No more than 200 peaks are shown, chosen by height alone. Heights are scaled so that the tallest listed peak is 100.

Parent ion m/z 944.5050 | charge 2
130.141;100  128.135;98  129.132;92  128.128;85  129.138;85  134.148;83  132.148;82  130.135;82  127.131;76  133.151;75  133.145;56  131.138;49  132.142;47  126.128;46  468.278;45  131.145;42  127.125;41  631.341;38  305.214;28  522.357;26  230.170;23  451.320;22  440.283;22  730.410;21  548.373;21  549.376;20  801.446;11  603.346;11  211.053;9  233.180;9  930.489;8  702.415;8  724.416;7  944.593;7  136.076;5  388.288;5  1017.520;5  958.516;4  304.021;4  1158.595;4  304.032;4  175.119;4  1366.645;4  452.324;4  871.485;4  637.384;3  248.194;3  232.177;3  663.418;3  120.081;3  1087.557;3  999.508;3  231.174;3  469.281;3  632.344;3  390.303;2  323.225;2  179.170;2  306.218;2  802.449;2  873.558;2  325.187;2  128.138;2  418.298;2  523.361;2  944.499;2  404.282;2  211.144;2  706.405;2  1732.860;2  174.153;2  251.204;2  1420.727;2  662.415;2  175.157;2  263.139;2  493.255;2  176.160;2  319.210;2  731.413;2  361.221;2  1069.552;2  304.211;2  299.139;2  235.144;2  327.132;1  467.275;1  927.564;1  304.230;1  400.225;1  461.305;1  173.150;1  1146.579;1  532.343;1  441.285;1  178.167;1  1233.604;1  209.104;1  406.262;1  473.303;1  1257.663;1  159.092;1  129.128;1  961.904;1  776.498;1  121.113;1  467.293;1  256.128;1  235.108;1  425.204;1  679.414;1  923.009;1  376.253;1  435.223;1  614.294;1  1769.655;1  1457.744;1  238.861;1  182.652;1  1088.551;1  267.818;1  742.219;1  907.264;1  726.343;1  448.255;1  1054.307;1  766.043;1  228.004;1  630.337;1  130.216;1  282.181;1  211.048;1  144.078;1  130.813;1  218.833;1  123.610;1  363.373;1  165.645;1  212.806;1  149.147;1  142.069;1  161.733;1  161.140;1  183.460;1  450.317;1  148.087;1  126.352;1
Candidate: (+304.21)-YYVAESFSDAK(+304.21)
P(correct): 99%
PTMs: a TMTpro tag on the N-terminus and a TMTpro tag on K11
Share of listed intensity explained: 87%
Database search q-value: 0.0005
Taxon: Rattus norvegicus
Cleavage: one end was not made by the enzyme
Order taken from the database: none
Marked peaks: {"120.081": "Imm-F", "126.128": "reporter ion", "127.125": "reporter ion", "127.131": "reporter ion", "128.128": "reporter ion", "128.135": "reporter ion", "128.138": "reporter ion", "129.128": "reporter ion", "129.132": "reporter ion", "129.138": "reporter ion", "130.135": "reporter ion", "130.141": "reporter ion", "131.138": "reporter ion", "131.145": "reporter ion", "132.142": "reporter ion", "132.148": "reporter ion", "133.145": "reporter ion", "133.151": "reporter ion", "134.148": "reporter ion", "136.076": "Imm-Y", "235.108": "int(SF)", "235.144": "int(YV-CO)", "263.139": "int(YV)", "305.214": "intact tag", "306.218": "intact tag 13C", "440.283": "a1", "441.285": "a1 13C", "451.320": "y1", "452.324": "y1 13C", "468.278": "b1", "469.281": "b1 13C", "522.357": "y2", "523.361": "y2 13C", "603.346": "a2", "631.341": "b2", "632.344": "b2 13C", "637.384": "y3", "702.415": "a3", "706.405": "y4-H2O", "724.416": "y4", "730.410": "b3", "731.413": "b3 13C", "801.446": "b4", "802.449": "b4 13C", "871.485": "y5", "930.489": "b5", "944.499": "parent++", "958.516": "y6", "999.508": "b6-H2O", "1017.520": "b6", "1069.552": "y7-H2O", "1087.557": "y7", "1146.579": "b7-H2O", "1158.595": "y8", "1233.604": "b8-H2O", "1257.663": "y9", "1366.645": "b9", "1420.727": "y10"}

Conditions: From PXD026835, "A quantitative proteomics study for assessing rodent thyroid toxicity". The sample was obtained from Rattus norvegicus. Sample details: strain: Wistar (RjHan:WI), male; material: liver; fraction: 1. enzyme=trypsin. Recorded with HCD fragmentation (instrument: Q Exactive HF).